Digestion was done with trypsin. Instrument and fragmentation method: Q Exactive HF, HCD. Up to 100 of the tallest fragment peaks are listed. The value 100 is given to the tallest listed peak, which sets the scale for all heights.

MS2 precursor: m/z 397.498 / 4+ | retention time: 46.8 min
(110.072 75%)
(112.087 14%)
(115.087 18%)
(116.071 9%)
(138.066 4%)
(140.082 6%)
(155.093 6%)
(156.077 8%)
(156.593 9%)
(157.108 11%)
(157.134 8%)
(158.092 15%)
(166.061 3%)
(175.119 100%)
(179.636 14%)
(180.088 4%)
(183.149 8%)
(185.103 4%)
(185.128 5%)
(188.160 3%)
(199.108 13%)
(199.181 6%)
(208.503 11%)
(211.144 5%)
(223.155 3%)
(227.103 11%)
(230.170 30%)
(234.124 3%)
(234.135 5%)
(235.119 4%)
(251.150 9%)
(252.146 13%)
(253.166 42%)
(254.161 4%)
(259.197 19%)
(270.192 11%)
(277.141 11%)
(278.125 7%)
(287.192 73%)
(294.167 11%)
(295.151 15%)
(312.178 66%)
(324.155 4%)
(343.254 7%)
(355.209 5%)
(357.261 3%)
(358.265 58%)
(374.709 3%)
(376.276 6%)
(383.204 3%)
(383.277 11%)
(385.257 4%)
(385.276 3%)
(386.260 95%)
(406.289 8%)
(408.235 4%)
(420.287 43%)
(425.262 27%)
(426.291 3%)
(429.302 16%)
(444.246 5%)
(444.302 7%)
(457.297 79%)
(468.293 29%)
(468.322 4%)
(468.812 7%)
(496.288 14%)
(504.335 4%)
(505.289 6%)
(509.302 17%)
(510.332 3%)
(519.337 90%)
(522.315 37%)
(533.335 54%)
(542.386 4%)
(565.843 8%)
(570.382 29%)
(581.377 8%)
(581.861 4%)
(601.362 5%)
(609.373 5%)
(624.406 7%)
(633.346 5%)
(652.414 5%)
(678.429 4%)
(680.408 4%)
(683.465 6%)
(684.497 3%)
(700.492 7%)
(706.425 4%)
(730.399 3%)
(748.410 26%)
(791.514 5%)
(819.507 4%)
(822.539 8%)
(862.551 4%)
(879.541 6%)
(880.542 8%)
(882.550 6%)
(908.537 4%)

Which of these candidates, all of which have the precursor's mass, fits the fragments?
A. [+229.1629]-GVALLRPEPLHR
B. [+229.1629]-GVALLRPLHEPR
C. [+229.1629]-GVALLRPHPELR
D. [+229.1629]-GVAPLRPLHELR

The peptide is [+229.1629]-GVALLRPEPLHR (A). b and y ion matches: 19 for A, 13 for B, 13 for C and 6 for D.

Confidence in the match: 0.99
Fragment matches:
- 175.12: y1
- 386.26: b2
- 457.30: b3
- 110.07: imm(H)
- 287.19: b1
- 312.18: y2
- 358.27: a2
- 533.34: b8++
- 420.29: b6++
- 522.32: y4
- 230.17: cleaved tag
- 570.38: b4
- 425.26: y3
- 748.41: y6
- 259.20: a1
- 509.30: y8++
- 429.30: a3
- 295.15: y2-NH3
- 158.09: y1-NH3
- 112.09: imm(R-NH3)
- 496.29: int LRPE
- 199.11: int PE-CO
- 270.19: int LR
- 227.10: int PE
- 294.17: y2-H2O
- 383.28: int LLR
- 157.11: y1-H2O
- 251.15: int LH
- 156.59: y2++
- 822.54: b6-NH3
- 183.15: int PL-CO
- 565.84: y9++
- 157.13: int AL-CO
- 468.81: b7++
- 683.47: b5
- 505.29: y4-NH3
- 444.25: y7-NH3++
- 633.35: y5-H2O
- 601.36: y10++
- 185.13: int AL
- 211.14: int PL
- 254.16: int RP
- 542.39: a4
- 324.16: int PEP
- 408.24: y3-NH3
- 581.86: b9++
- 223.16: int LH-CO
- 730.40: y6-H2O
- 383.20: int RPE
- 374.71: y6++